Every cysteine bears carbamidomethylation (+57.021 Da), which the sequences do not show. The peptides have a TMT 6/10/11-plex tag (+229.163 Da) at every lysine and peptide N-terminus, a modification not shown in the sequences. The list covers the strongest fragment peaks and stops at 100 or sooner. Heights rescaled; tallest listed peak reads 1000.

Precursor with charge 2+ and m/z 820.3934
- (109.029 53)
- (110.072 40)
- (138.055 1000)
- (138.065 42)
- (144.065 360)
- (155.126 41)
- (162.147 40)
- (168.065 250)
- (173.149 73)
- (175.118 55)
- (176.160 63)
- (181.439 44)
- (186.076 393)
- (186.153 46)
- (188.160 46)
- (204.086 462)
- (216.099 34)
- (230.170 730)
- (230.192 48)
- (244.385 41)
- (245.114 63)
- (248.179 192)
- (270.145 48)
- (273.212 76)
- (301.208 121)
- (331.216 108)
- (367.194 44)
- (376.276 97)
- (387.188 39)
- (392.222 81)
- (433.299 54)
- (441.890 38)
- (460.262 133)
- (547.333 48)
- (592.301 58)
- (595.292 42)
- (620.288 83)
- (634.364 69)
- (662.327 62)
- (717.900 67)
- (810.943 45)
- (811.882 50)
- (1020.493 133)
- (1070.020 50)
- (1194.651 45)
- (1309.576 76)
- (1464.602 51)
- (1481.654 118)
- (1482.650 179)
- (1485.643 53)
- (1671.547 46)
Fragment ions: tag ion at 230.170; y7 at 1020.493; b2 at 460.262; b1 at 331.216; y1 at 376.276; b3 at 620.288; y9 at 1309.576; y4 at 634.364; a3 at 592.301; y2 at 433.299; parent-NH3^2+ at 811.882; y3 at 547.333
Sequence: TECPCESNGK
Confidence: 0.90
Modified residues: only the fixed ones; Mass error: -1.5 ppm; Bond coverage: 7 of 9; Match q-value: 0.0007; Source protein: VWFD domain-containing protein (F6WJD5); Position in protein: 345-354; Species: Equus caballus; Residues the ladder does not order: P4-E6

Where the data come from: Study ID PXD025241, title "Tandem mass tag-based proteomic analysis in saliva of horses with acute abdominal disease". The material is from Equus caballus. Sample details: material: saliva; mixed conditions: acute abdominal disease and healthy horses with pooled internal standard. The sample was digested using trypsin. The mass spectrometer used for acquisition was Q Exactive Plus.